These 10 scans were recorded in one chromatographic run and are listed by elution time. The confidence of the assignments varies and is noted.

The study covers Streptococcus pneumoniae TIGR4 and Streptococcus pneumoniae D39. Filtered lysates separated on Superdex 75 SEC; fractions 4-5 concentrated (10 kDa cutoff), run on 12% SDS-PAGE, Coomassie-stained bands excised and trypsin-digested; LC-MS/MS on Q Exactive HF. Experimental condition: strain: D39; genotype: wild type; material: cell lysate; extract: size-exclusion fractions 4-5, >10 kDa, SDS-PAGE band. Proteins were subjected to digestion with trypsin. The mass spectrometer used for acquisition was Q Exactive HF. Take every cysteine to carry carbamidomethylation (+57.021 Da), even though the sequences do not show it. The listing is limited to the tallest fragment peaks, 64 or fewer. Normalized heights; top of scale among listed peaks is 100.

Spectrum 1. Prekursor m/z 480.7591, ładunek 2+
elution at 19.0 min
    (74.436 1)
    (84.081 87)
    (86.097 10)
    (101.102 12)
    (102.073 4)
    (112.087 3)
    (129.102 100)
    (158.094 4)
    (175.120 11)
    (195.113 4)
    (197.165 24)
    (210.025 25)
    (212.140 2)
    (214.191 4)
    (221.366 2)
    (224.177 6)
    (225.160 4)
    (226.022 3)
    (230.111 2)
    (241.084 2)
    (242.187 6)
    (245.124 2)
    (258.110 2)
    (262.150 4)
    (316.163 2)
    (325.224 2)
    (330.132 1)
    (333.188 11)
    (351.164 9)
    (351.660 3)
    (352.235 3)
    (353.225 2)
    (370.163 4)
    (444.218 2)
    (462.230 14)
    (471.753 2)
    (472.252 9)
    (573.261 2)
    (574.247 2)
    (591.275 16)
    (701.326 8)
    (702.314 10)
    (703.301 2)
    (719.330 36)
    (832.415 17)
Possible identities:
#1 KIQEEASR - secure
Matched peaks:
    (74.436 1) <n/a>
    (84.081 87) <imm. K-NH3>
    (86.097 10) <imm. L/I>
    (101.102 12) <n/a>
    (102.073 4) <n/a>
    (112.087 3) <imm. R-NH3>
    (129.102 100) <n/a>
    (158.094 4) <y1-NH3+>
    (175.120 11) <y1+>
    (195.113 4) <n/a>
    (197.165 24) <n/a>
    (210.025 25) <n/a>
    (212.140 2) <n/a>
    (214.191 4) <a2+>
    (221.366 2) <n/a>
    (224.177 6) <b2-H2O+>
    (225.160 4) <b2-NH3+>
    (226.022 3) <n/a>
    (230.111 2) <n/a>
    (241.084 2) <n/a>
    (242.187 6) <b2+>
    (245.124 2) <y2-NH3+>
    (258.110 2) <int QE>
    (262.150 4) <y2+>
    (316.163 2) <y3-NH3+>
    (325.224 2) <n/a>
    (330.132 1) <int EEA>
    (333.188 11) <y3+>
    (351.164 9) <y6-H2O++>
    (351.660 3) <y6-NH3++>
    (352.235 3) <b3-H2O+>
    (353.225 2) <n/a>
    (370.163 4) <n/a>
    (444.218 2) <y4-H2O+>
    (462.230 14) <y4+>
    (471.753 2) <p-H2O++>
    (472.252 9) <p-NH3++>
    (573.261 2) <y5-H2O+>
    (574.247 2) <y5-NH3+>
    (591.275 16) <y5+>
    (701.326 8) <y6-H2O+>
    (702.314 10) <y6-NH3+>
    (703.301 2) <n/a>
    (719.330 36) <y6+>
    (832.415 17) <y7+>

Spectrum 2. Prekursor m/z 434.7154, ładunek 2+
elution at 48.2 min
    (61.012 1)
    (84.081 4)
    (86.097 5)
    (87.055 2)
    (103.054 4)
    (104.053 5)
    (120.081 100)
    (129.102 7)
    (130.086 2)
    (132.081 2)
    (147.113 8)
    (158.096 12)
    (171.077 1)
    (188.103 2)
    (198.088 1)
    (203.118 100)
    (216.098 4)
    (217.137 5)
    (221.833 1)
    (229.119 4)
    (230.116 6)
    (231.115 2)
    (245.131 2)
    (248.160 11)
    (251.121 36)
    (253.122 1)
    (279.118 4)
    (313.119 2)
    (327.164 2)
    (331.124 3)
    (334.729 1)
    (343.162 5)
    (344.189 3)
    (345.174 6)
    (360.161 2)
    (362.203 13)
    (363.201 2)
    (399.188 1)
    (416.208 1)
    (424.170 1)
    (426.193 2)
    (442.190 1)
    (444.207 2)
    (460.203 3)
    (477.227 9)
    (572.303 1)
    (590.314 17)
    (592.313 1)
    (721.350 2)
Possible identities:
#1 FMLDNTK - secure
Matched peaks:
    (61.012 1) <n/a>
    (84.081 4) <imm. K-NH3>
    (86.097 5) <imm. L/I>
    (87.055 2) <imm. N>
    (103.054 4) <n/a>
    (104.053 5) <imm. M>
    (120.081 100) <imm. F>
    (129.102 7) <y1-H2O+>
    (130.086 2) <y1-NH3+>
    (132.081 2) <n/a>
    (147.113 8) <y1+>
    (158.096 12) <n/a>
    (171.077 1) <n/a>
    (188.103 2) <int NT-CO>
    (198.088 1) <int NT-H2O>
    (203.118 100) <n/a>
    (216.098 4) <int NT>
    (217.137 5) <int ML-CO>
    (221.833 1) <n/a>
    (229.119 4) <int LD>
    (230.116 6) <y4-H2O++>
    (231.115 2) <n/a>
    (245.131 2) <int ML>
    (248.160 11) <y2+>
    (251.121 36) <a2+>
    (253.122 1) <n/a>
    (279.118 4) <b2+>
    (313.119 2) <n/a>
    (327.164 2) <n/a>
    (331.124 3) <int DNT>
    (334.729 1) <n/a>
    (343.162 5) <int LDN>
    (344.189 3) <y3-H2O+>
    (345.174 6) <y3-NH3+>
    (360.161 2) <int MLD>
    (362.203 13) <y3+>
    (363.201 2) <n/a>
    (399.188 1) <n/a>
    (416.208 1) <n/a>
    (424.170 1) <n/a>
    (426.193 2) <n/a>
    (442.190 1) <n/a>
    (444.207 2) <int LDNT>
    (460.203 3) <y4-NH3+>
    (477.227 9) <y4+>
    (572.303 1) <y5-H2O+>
    (590.314 17) <y5+>
    (592.313 1) <n/a>
    (721.350 2) <y6+>

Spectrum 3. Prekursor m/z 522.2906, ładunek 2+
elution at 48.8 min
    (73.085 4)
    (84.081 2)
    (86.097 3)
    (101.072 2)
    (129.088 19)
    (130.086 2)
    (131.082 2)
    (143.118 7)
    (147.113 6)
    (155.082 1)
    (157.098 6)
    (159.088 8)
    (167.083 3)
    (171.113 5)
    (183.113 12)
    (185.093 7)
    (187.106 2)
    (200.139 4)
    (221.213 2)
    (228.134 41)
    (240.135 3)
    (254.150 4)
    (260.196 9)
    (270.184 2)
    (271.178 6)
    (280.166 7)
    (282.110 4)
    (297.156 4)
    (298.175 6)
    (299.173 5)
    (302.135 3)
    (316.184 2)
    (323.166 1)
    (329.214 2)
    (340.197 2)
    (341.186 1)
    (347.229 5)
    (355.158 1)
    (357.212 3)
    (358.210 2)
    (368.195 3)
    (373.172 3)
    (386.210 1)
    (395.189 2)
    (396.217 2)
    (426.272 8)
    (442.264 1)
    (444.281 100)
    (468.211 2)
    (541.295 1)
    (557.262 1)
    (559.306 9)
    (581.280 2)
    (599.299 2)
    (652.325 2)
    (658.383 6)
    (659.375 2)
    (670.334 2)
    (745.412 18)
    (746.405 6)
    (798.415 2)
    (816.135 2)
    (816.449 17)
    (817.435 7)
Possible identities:
#1 AGVASVDPSIK - secure
Matched peaks:
    (73.085 4) <n/a>
    (84.081 2) <imm. K-NH3>
    (86.097 3) <imm. L/I>
    (101.072 2) <a2+>
    (129.088 19) <n/a>
    (130.086 2) <y1-NH3+>
    (131.082 2) <n/a>
    (143.118 7) <int VA-CO>
    (147.113 6) <y1+>
    (155.082 1) <n/a>
    (157.098 6) <int GV>
    (159.088 8) <n/a>
    (167.083 3) <int PS-H2O>
    (171.113 5) <int VA>
    (183.113 12) <n/a>
    (185.093 7) <int PS>
    (187.106 2) <n/a>
    (200.139 4) <a3+>
    (221.213 2) <n/a>
    (228.134 41) <b3+>
    (240.135 3) <n/a>
    (254.150 4) <n/a>
    (260.196 9) <y2+>
    (270.184 2) <n/a>
    (271.178 6) <a4+>
    (280.166 7) <int PSI-H2O>
    (282.110 4) <n/a>
    (297.156 4) <n/a>
    (298.175 6) <int PSI>
    (299.173 5) <b4+>
    (302.135 3) <int SVD>
    (316.184 2) <n/a>
    (323.166 1) <n/a>
    (329.214 2) <y3-H2O+>
    (340.197 2) <n/a>
    (341.186 1) <n/a>
    (347.229 5) <y3+>
    (355.158 1) <n/a>
    (357.212 3) <int VASV>
    (358.210 2) <a5+>
    (368.195 3) <b5-H2O+>
    (373.172 3) <int ASVD>
    (386.210 1) <b5+>
    (395.189 2) <n/a>
    (396.217 2) <n/a>
    (426.272 8) <y4-H2O+>
    (442.264 1) <n/a>
    (444.281 100) <y4+>
    (468.211 2) <n/a>
    (541.295 1) <y5-H2O+>
    (557.262 1) <n/a>
    (559.306 9) <y5+>
    (581.280 2) <n/a>
    (599.299 2) <n/a>
    (652.325 2) <n/a>
    (658.383 6) <y6+>
    (659.375 2) <n/a>
    (670.334 2) <n/a>
    (745.412 18) <y7+>
    (746.405 6) <n/a>
    (798.415 2) <n/a>
    (816.135 2) <n/a>
    (816.449 17) <y8+>
    (817.435 7) <n/a>

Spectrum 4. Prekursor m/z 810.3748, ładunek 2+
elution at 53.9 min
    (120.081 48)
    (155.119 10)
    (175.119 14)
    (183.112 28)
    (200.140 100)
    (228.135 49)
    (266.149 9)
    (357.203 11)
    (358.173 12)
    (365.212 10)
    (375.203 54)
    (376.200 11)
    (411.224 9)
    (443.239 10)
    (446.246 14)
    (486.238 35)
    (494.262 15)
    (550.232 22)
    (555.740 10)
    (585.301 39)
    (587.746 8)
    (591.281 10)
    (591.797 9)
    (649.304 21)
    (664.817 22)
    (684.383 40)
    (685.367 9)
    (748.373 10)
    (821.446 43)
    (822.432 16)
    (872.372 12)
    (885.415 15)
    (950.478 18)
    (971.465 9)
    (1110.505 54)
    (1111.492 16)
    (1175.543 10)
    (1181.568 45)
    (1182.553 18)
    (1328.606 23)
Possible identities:
#1 NLFACEHVVNNM(ox)R - secure
Matched peaks:
    (120.081 48) <imm. F>
    (155.119 10) <n/a>
    (175.119 14) <y1+>
    (183.112 28) <n/a>
    (200.140 100) <a2+>
    (228.135 49) <b2+>
    (266.149 9) <n/a>
    (357.203 11) <n/a>
    (358.173 12) <b3-NH3+>
    (365.212 10) <n/a>
    (375.203 54) <b3+>
    (376.200 11) <n/a>
    (411.224 9) <n/a>
    (443.239 10) <n/a>
    (446.246 14) <b4+>
    (486.238 35) <n/a>
    (494.262 15) <n/a>
    (550.232 22) <y4+>
    (555.740 10) <n/a>
    (585.301 39) <n/a>
    (587.746 8) <n/a>
    (591.281 10) <n/a>
    (591.797 9) <n/a>
    (649.304 21) <y5+>
    (664.817 22) <n/a>
    (684.383 40) <y6-CH4SO+>
    (685.367 9) <n/a>
    (748.373 10) <y6+>
    (821.446 43) <n/a>
    (822.432 16) <n/a>
    (872.372 12) <b7+>
    (885.415 15) <n/a>
    (950.478 18) <y8-CH4SO+>
    (971.465 9) <n/a>
    (1110.505 54) <y9-CH4SO+>
    (1111.492 16) <n/a>
    (1175.543 10) <n/a>
    (1181.568 45) <n/a>
    (1182.553 18) <n/a>
    (1328.606 23) <n/a>

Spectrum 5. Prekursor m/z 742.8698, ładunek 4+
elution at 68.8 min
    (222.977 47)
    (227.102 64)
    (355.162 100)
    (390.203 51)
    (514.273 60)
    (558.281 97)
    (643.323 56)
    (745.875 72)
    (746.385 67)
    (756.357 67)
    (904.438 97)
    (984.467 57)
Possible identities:
#1 LALEEAEISPEQVAYVNAHGTSTPANEK - uncertain
Matched peaks:
    (222.977 47) <n/a>
    (227.102 64) <n/a>
    (355.162 100) <int PEQ>
    (390.203 51) <y3+>
    (514.273 60) <n/a>
    (558.281 97) <y5+>
    (643.323 56) <n/a>
    (745.875 72) <n/a>
    (746.385 67) <n/a>
    (756.357 67) <n/a>
    (904.438 97) <y9+>
    (984.467 57) <n/a>

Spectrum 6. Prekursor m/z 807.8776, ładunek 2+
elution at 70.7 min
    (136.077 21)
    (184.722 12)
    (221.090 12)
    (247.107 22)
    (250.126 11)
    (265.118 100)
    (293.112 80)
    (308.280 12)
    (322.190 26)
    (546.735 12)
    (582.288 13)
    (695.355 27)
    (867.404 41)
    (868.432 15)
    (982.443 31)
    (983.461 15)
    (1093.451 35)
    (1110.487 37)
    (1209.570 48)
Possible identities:
#1 EYIVQDGDIMEFR - secure
Matched peaks:
    (136.077 21) <imm. Y>
    (184.722 12) <n/a>
    (221.090 12) <n/a>
    (247.107 22) <n/a>
    (250.126 11) <n/a>
    (265.118 100) <a2+>
    (293.112 80) <b2+>
    (308.280 12) <n/a>
    (322.190 26) <y2+>
    (546.735 12) <y9-H2O++>
    (582.288 13) <n/a>
    (695.355 27) <y5+>
    (867.404 41) <y7+>
    (868.432 15) <n/a>
    (982.443 31) <y8+>
    (983.461 15) <n/a>
    (1093.451 35) <y9-NH3+>
    (1110.487 37) <y9+>
    (1209.570 48) <y10+>

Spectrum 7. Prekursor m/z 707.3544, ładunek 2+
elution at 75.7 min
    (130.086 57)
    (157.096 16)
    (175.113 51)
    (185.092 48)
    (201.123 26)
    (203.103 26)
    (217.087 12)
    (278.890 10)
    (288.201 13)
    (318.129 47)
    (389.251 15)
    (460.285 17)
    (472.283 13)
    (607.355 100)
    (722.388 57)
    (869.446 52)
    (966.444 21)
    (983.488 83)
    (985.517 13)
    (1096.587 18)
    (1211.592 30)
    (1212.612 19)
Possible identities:
#1 TTDLNFDFATLR - secure
Matched peaks:
    (130.086 57) <n/a>
    (157.096 16) <n/a>
    (175.113 51) <n/a>
    (185.092 48) <b2-H2O+>
    (201.123 26) <n/a>
    (203.103 26) <b2+>
    (217.087 12) <n/a>
    (278.890 10) <n/a>
    (288.201 13) <y2+>
    (318.129 47) <b3+>
    (389.251 15) <y3+>
    (460.285 17) <y4+>
    (472.283 13) <n/a>
    (607.355 100) <y5+>
    (722.388 57) <y6+>
    (869.446 52) <y7+>
    (966.444 21) <n/a>
    (983.488 83) <y8+>
    (985.517 13) <n/a>
    (1096.587 18) <y9+>
    (1211.592 30) <y10+>
    (1212.612 19) <n/a>

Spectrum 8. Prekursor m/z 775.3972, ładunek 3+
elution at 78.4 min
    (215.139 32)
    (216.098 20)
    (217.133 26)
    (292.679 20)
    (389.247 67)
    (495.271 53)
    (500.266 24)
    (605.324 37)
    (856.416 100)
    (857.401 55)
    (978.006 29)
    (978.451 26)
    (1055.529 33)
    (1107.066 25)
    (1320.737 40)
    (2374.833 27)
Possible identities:
#1 ITGVEIPFYEADIRDTDTLR - probable
Matched peaks:
    (215.139 32) <b2+>
    (216.098 20) <n/a>
    (217.133 26) <n/a>
    (292.679 20) <n/a>
    (389.247 67) <y3+>
    (495.271 53) <y8++>
    (500.266 24) <b5+>
    (605.324 37) <y5+>
    (856.416 100) <y14++>
    (857.401 55) <n/a>
    (978.006 29) <n/a>
    (978.451 26) <n/a>
    (1055.529 33) <y18++>
    (1107.066 25) <n/a>
    (1320.737 40) <n/a>
    (2374.833 27) <n/a>

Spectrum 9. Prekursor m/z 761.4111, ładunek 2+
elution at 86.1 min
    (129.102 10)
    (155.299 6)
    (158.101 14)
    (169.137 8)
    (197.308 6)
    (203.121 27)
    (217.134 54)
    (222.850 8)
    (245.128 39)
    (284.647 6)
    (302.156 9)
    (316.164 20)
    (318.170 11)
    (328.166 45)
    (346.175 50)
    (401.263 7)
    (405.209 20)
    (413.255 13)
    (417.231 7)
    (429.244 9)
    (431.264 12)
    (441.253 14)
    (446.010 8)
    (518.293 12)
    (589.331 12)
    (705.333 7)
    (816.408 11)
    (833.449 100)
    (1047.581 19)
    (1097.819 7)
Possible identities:
#1 MVPFTIPFALSGNK - probable
Matched peaks:
    (129.102 10) <y1-H2O+>
    (155.299 6) <n/a>
    (158.101 14) <n/a>
    (169.137 8) <n/a>
    (197.308 6) <n/a>
    (203.121 27) <a2+>
    (217.134 54) <int PF-CO>
    (222.850 8) <n/a>
    (245.128 39) <int PF>
    (284.647 6) <n/a>
    (302.156 9) <n/a>
    (316.164 20) <int PFA>
    (318.170 11) <n/a>
    (328.166 45) <b3+>
    (346.175 50) <int PFT>
    (401.263 7) <n/a>
    (405.209 20) <y4+>
    (413.255 13) <n/a>
    (417.231 7) <y8++>
    (429.244 9) <n/a>
    (431.264 12) <n/a>
    (441.253 14) <n/a>
    (446.010 8) <n/a>
    (518.293 12) <y5+>
    (589.331 12) <y6+>
    (705.333 7) <n/a>
    (816.408 11) <n/a>
    (833.449 100) <y8+>
    (1047.581 19) <y10+>
    (1097.819 7) <n/a>

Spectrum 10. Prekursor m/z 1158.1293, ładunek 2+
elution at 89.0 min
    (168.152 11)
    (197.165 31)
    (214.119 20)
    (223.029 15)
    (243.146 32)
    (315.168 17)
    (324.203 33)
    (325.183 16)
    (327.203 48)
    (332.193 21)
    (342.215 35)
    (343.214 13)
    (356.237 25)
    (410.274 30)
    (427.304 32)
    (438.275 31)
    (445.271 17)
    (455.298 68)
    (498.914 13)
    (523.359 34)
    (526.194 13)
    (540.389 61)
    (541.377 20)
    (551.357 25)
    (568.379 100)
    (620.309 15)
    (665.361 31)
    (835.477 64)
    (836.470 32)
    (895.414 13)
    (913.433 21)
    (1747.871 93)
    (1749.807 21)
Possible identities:
#1 KNVLIPTLEEDLDGLGYLQGK - probable
Matched peaks:
    (168.152 11) <n/a>
    (197.165 31) <n/a>
    (214.119 20) <int NV>
    (223.029 15) <n/a>
    (243.146 32) <b2+>
    (315.168 17) <y3-NH3+>
    (324.203 33) <b3-H2O+>
    (325.183 16) <b3-NH3+>
    (327.203 48) <int NVL>
    (332.193 21) <y3+>
    (342.215 35) <b3+>
    (343.214 13) <n/a>
    (356.237 25) <n/a>
    (410.274 30) <n/a>
    (427.304 32) <a4+>
    (438.275 31) <b4-NH3+>
    (445.271 17) <y4+>
    (455.298 68) <b4+>
    (498.914 13) <n/a>
    (523.359 34) <n/a>
    (526.194 13) <n/a>
    (540.389 61) <a5+>
    (541.377 20) <n/a>
    (551.357 25) <b5-NH3+>
    (568.379 100) <b5+>
    (620.309 15) <n/a>
    (665.361 31) <y6+>
    (835.477 64) <y8+>
    (836.470 32) <n/a>
    (895.414 13) <n/a>
    (913.433 21) <n/a>
    (1747.871 93) <y16+>
    (1749.807 21) <n/a>